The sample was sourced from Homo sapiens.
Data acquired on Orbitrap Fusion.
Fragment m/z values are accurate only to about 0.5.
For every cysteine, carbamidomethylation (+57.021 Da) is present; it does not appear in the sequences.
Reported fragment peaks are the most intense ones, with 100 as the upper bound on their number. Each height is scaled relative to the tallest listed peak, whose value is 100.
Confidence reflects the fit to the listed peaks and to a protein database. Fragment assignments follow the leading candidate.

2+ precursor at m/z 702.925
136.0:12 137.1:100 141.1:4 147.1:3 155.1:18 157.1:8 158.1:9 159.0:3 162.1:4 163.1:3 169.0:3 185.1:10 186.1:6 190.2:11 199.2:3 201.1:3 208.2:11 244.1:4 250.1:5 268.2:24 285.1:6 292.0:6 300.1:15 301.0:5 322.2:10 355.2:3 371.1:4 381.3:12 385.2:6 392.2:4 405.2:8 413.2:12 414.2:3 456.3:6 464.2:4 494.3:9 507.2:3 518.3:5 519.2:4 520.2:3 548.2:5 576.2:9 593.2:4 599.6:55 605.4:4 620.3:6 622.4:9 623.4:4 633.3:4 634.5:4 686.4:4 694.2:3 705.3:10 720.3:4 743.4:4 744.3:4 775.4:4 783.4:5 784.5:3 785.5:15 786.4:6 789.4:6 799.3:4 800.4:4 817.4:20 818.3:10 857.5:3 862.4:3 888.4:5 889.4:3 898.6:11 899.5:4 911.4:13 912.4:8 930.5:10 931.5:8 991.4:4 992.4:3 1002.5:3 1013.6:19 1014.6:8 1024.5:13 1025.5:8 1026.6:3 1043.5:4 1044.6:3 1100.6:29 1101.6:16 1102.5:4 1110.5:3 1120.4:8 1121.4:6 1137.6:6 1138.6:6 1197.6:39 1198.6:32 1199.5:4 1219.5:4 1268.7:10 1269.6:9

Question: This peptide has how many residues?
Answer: Residues: 12.

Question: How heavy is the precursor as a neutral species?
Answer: Take the m/z, subtract 1.00728, multiply what remains by 2, and you get 1403.835 Da.

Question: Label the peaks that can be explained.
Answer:
137.1: y(1)-H2O
599.6: y(10)(2+)
1197.6: y(10)
1198.6: y(10) isotope
1100.6: y(9)
268.2: y(2)
1013.6: y(8)
155.1: y(1)
1101.6: y(9) isotope
785.5: y(6)
1024.5: b(9)
911.4: b(8)
381.3: y(3)
136.0: imm(Y)
190.2: b(2)-H2O
898.6: y(7)
208.2: b(2)
1268.7: y(11)
622.4: y(5)
1269.6: y(11) isotope
494.3: y(4)
1025.5: b(9) isotope
912.4: b(8) isotope
1014.6: y(8) isotope
1137.6: b(10)
786.4: y(6) isotope
620.3: b(6)
250.1: y(2)-H2O
783.4: b(7)
392.2: b(4)
623.4: y(5) isotope
605.4: y(5)-NH3
899.5: y(7) isotope
507.2: b(5)

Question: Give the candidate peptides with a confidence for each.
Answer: K(+8.01)APSDLYQIILK(+8.01) (confidence 99%)